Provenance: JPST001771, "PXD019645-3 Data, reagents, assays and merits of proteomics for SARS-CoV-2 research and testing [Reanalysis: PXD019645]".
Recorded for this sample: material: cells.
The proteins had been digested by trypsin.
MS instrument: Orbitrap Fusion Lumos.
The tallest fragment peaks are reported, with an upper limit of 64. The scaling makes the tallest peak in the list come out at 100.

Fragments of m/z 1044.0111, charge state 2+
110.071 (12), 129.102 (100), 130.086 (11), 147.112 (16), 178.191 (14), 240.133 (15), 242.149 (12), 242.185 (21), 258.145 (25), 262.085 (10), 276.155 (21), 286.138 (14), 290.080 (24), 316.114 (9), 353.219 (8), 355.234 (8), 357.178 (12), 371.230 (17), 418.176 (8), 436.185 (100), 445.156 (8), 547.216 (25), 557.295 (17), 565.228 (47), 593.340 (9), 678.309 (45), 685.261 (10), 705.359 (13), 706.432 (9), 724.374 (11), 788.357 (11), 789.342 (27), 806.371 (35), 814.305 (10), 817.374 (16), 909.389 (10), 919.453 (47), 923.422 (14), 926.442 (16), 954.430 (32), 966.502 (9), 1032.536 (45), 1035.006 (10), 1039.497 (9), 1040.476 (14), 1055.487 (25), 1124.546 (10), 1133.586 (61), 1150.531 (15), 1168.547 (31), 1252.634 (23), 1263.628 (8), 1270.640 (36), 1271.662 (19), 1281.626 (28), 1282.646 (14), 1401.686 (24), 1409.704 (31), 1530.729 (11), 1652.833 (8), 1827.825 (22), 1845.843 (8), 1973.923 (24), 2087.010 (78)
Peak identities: 129.102 -> y1-H2O+ | 436.185 -> y3+ | 2087.010 -> p+ | 1133.586 -> y9+ | 919.453 -> y7+ | 565.228 -> y4+ | 678.309 -> y5+ | 1032.536 -> y8+ | 1270.640 -> y10+ | 806.371 -> y6+ | 954.430 -> b8+ | 1409.704 -> b12+ | 1168.547 -> b10+ | 789.342 -> y6-NH3+ | 258.145 -> y2-H2O+ | 547.216 -> y4-H2O+ | 1055.487 -> b9+ | 1401.686 -> y11+ | 1973.923 -> y16+ | 290.080 -> int(EC(cam)) | 1252.634 -> y10-H2O+ | 1827.825 -> y15-H2O+ | 276.155 -> y2+ | 242.185 -> b2+ | 371.230 -> b3+ | 557.295 -> b5+ | 147.112 -> y1+ | 926.442 -> a8+ | 817.374 -> b7+ | 923.422 -> y15++ | 705.359 -> b12++ | 110.071 -> imm(H) | 242.149 -> int(LQ) | 788.357 -> y6-H2O+ | 130.086 -> y1-NH3+ | 1530.729 -> y12+ | 1035.006 -> p-H2O++ | 262.085 -> int(EC(cam)-CO) | 316.114 -> int(EAD) | 418.176 -> y3-H2O+ | 1263.628 -> b11-H2O+ | 353.219 -> b3-H2O+ | 355.234 -> int(LLQ) | 445.156 -> int(EADE) | 1845.843 -> y15+
Match: LKEADEMHTLLQLEC(cam)EK
Posterior probability: 0.99
Not ruled out: nothing close
Elemental formula: C88H147N23O31S2
Share of listed intensity explained: 83%
Bonds covered: 15 of 16
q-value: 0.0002